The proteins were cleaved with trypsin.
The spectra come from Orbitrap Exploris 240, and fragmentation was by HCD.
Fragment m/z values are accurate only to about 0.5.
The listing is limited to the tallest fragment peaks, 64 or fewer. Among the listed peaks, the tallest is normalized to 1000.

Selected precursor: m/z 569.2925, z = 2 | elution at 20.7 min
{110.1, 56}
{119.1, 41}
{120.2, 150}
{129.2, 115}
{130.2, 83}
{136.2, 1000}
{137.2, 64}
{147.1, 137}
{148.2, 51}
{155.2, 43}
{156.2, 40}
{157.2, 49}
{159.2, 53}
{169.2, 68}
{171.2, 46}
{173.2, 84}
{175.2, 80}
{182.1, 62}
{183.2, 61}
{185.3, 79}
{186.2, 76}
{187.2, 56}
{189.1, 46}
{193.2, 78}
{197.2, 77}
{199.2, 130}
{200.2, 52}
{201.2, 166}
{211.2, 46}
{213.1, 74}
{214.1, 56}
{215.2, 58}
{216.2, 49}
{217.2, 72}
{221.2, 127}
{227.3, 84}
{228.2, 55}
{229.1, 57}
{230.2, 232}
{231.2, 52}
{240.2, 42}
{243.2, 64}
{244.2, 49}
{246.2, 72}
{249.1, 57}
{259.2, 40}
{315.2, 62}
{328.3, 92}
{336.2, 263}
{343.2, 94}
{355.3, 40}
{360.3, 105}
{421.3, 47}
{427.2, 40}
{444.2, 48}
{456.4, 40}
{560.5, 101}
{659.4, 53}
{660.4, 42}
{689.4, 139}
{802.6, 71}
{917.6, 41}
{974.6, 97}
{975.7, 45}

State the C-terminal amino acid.
It is lysine (K).

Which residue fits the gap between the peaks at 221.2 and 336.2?
The spacing of 115.0 matches aspartate (D), whose residue mass is 115.0.

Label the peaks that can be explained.
147.1,y1
246.2,y2
360.3,y3
689.4,y6
802.6,y7
917.6,y8
974.6,y9
221.2,b2
336.2,b3
129.2,y1-18
229.1,y2-17
343.2,y3-17
456.4,y4-17
193.2,a2
421.3,a4
975.7,y9+i

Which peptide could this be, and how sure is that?
YGDIESINVK, very strong